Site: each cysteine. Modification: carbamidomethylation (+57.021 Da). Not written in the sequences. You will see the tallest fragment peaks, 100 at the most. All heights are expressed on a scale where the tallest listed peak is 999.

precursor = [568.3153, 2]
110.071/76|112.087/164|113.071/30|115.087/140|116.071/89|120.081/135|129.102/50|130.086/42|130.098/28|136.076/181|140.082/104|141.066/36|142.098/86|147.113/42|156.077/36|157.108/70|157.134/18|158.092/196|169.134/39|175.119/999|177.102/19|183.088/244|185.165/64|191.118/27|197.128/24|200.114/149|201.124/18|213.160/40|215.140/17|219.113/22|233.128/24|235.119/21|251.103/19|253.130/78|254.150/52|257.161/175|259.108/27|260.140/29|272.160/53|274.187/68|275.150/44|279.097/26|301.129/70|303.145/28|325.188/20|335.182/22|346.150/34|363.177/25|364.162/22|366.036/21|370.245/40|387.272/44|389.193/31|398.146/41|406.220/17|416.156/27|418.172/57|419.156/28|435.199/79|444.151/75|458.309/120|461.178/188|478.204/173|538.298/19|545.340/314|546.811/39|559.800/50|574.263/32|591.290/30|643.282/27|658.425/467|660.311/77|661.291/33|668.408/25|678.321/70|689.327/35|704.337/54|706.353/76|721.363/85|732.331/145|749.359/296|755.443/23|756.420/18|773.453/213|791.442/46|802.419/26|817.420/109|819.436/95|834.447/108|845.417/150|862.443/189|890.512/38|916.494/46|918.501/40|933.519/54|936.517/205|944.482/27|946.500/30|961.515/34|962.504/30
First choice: (+43.01)-RYDLSALVR 0.99
Mods: carbamylation on the N-terminus
Monoisotopic mass: 1134.6146 Da
Precursor mass error: +1.3 ppm
Explained intensity: 67%
Bond coverage: 8 of 8
Observed mass: 1134.616 Da
Annotation: 175.119 y1; 274.187 y2; 387.272 y3; 458.309 y4; 545.340 y5; 658.425 y6; 773.453 y7; 936.517 y8; 200.114 b1; 363.177 b2; 478.204 b3; 591.290 b4; 678.321 b5; 749.359 b6; 862.443 b7; 961.515 b8; 157.108 y1-H2O; 158.092 y1-NH3; 257.161 y2-NH3; 370.245 y3-NH3; 755.443 y7-H2O; 756.420 y7-NH3; 918.501 y8-H2O; 346.150 b2-NH3; 461.178 b3-NH3; 574.263 b4-NH3; 660.311 b5-H2O; 661.291 b5-NH3; 732.331 b6-NH3; 845.417 b7-NH3; 944.482 b8-NH3; 335.182 a2; 721.363 a6; 834.447 a7; 933.519 a8; 559.800 p-NH3 2+; 185.165 internal LV-CO; 201.124 internal LS; 213.160 internal LV; 251.103 internal YD-CO; 254.150 internal LSA-H2O; 272.160 internal LSA; 279.097 internal YD; 112.087 R-NH3 immonium; 136.076 Y immonium

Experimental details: The sample derives from Homo sapiens. Cleaved with trypsin. Dissociation method: HCD.